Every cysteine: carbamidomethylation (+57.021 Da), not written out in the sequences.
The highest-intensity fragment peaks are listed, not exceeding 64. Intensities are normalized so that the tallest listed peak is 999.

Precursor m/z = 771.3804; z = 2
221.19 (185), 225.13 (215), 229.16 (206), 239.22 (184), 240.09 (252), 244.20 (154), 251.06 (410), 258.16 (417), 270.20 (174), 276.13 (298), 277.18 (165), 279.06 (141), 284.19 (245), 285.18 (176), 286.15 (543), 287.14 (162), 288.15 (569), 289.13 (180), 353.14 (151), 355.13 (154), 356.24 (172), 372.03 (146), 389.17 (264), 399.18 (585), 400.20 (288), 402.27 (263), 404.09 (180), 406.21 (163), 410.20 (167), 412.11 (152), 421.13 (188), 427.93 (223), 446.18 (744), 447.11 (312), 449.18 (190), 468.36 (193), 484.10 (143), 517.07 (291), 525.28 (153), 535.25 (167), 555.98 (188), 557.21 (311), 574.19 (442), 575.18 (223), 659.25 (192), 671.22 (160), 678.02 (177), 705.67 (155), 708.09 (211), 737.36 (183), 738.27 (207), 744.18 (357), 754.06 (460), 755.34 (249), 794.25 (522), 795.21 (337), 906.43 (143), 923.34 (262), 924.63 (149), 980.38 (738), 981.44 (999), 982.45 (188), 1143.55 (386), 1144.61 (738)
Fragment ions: y2 276.13, b3 284.19, y3 389.17, b4 399.18, y4 446.18, y4 isotope 447.11, y5-NH3 557.21, y5 574.19, y5 isotope 575.18, y6 737.36, y7 794.25, y7 isotope 795.21, y8 923.34, y9 980.38, y10 1143.55
Rank 1: IGLDYGEGYQGIEK
Est. probability: 0.99
Modifications: none | Error: +3.4 ppm | Matched intensity: 33% | Bond coverage: 10 of 13 | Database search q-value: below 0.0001 | Measured neutral mass: 1540.746 Da | Stretches of unproven order: I1-L3, E13-K14

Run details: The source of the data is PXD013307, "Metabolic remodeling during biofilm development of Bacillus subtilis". Species: Bacillus subtilis subsp. subtilis NCIB 3610 = ATCC 6051 = DSM 10. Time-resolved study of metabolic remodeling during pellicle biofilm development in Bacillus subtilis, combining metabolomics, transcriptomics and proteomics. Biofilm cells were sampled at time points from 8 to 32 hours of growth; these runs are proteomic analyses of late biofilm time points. For digestion, trypsin was used. Peptides were fragmented with HCD. Fragment tolerance: 0.5 m/z.